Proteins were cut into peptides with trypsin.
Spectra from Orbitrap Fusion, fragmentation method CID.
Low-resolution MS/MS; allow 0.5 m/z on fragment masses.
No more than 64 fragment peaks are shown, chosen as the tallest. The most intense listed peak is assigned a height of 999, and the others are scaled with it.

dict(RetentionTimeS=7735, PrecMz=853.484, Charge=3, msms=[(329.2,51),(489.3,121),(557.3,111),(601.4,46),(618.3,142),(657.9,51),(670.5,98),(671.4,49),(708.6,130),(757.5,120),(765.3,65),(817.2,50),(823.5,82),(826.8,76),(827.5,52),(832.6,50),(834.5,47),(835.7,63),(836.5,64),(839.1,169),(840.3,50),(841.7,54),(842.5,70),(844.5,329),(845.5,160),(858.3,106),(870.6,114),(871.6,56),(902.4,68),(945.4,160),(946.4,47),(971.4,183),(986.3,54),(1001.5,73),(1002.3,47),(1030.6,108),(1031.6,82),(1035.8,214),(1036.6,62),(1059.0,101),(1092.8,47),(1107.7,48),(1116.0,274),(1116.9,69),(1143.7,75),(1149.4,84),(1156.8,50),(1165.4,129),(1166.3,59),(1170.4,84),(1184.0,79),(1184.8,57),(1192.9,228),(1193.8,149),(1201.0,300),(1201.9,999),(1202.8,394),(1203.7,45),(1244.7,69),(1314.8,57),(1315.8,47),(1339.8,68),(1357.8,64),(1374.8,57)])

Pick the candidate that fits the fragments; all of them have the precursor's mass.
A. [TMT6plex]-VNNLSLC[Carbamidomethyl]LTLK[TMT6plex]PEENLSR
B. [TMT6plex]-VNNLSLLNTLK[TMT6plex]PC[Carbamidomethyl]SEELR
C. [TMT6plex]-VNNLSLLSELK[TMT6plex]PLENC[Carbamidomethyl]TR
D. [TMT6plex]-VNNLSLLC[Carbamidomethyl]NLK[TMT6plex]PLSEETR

The answer is A.

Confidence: firm
Fragment annotation:
ion	m/z
y4	489.3
y5	618.3
y7	844.5
y8	1201.9
y9	1314.8
y9++	657.9
y10++	708.6
y14++	945.4
y15++	1001.5
y16++	1059.0
y17++	1116.0
b1	329.2
b3	557.3
b4	670.5
b5	757.5
b6	870.6
b7	1030.6
b8	1143.7
b9	1244.7
b10	1357.8
b11++	858.3
b13++	971.4
b14++	1035.8
b15++	1092.8
b16++	1149.4
b17++	1192.9
y7-NH3	827.5
b10-H2O	1339.8
b4 M+1	671.4
y7 M+1	845.5
b6 M+1	871.6
b7 M+1	1031.6
y8 M+1	1202.8
y9 M+1	1315.8